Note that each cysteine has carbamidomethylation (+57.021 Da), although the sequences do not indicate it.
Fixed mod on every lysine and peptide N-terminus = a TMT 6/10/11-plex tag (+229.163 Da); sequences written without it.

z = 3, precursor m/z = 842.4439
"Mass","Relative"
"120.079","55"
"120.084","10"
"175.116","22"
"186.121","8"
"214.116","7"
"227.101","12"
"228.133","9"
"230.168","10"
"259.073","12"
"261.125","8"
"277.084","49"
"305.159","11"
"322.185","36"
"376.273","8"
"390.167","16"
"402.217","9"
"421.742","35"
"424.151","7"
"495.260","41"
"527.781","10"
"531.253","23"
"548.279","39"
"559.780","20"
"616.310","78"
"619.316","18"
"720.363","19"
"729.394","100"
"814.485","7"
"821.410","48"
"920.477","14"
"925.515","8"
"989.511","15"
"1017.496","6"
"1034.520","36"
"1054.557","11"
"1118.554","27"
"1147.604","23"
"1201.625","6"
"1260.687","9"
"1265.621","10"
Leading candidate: GDVDILM[Oxidation]EFLLNVTTAPEFR
Match confidence: 0.99
Chemical formula: C111[13C]4H182N25[15N]O35S; Monoisotopic mass: 2524.3086 Da; Precursor error: +0.5 ppm; Matched intensity: 85%; Measured neutral mass: 2524.310 Da; Order not shown by the fragments: G1-D2, V3-D4, L6-M7, P17-E18
Interpreted peaks:
Imm-F 120.079
y(1) 175.116
internal NV-CO 186.121
internal NV 214.116
internal PE 227.101
internal LN 228.133
whole tag 230.168
internal M[Oxidation]E-H2O 259.073
internal LM[Oxidation] 261.125
internal M[Oxidation]E 277.084
y(2)-NH3 305.159
y(2) 322.185
internal LM[Oxidation]E 390.167
b(2) 402.217
internal M[Oxidation]EF 424.151
y(4)-NH3 531.253
y(4) 548.279
b(4) 616.310
y(5) 619.316
y(6) 720.363
b(5) 729.394
y(7) 821.410
y(8) 920.477
b(7)-CH4SO 925.515
b(7) 989.511
y(9)-NH3 1017.496
y(9) 1034.520
b(8)-CH4SO 1054.557
b(8) 1118.554
y(10) 1147.604
b(9)-CH4SO 1201.625
y(11) 1260.687
b(9) 1265.621

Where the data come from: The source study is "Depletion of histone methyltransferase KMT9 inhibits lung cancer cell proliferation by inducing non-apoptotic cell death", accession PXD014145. The sample material stems from Homo sapiens. Sample conditions: strain: A549; material: cells; time: 3 days after transfection; medium: DMEM with 10% fetal calf serum; mixed conditions: siControl and siKMT9alpha knock-down, 4 replicates each. Proteolytic enzyme: trypsin. Instrument used: Q Exactive. Fragmentation used: HCD.